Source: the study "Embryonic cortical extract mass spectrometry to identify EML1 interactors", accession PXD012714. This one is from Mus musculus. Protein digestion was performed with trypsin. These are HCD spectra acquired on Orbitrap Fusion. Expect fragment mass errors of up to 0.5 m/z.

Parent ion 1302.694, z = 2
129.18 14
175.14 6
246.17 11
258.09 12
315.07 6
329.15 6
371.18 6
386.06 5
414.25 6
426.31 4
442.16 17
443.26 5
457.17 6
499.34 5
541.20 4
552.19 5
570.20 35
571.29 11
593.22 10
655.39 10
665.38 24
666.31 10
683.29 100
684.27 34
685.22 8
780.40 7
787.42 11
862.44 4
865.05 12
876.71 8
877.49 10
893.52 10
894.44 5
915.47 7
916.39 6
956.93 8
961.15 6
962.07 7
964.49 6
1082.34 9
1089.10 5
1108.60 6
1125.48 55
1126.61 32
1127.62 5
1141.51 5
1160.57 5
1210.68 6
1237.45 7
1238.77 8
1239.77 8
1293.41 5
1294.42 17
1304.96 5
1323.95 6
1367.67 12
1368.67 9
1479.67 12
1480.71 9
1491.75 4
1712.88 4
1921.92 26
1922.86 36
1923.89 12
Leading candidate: IAAGEKIPLSQEEIPLQGHAFEAR [0.99]
Mods: none | Formula: C116H186N32O36 | Theoretical neutral mass: 2603.3708 Da | Matched intensity: 68% | Backbone bonds with an ion: 15 of 23 | Source protein: Methylcrotonoyl-CoA carboxylase subunit alpha, mitochondrial (Mccc1, Q99MR8) | Species: Mus musculus | Observed mass: 2603.373 Da | Order not shown by the fragments: I1-A2, A3-E5, S10-Q11, P15-L16, G18-H19, A20-E22
Fragment ions: 175.14 (y1), 246.17 (y2), 414.25 (a5), 442.16 (b5), 443.26 (b5 isotope), 552.19 (b6-H2O), 570.20 (b6), 571.29 (b6 isotope), 593.22 (y5), 655.39 (a7), 665.38 (b7-H2O), 683.29 (b7), 684.27 (b7 isotope), 780.40 (b8), 787.42 (y7), 893.52 (b9), 894.44 (b9 isotope), 915.47 (y8), 1082.34 (y19^2+), 1108.60 (b11), 1125.48 (y10), 1126.61 (y10 isotope), 1210.68 (y22^2+), 1238.77 (y11), 1367.67 (y12), 1368.67 (y12 isotope), 1479.67 (b14 or y13-NH3), 1921.92 (y17), 1922.86 (y17 isotope)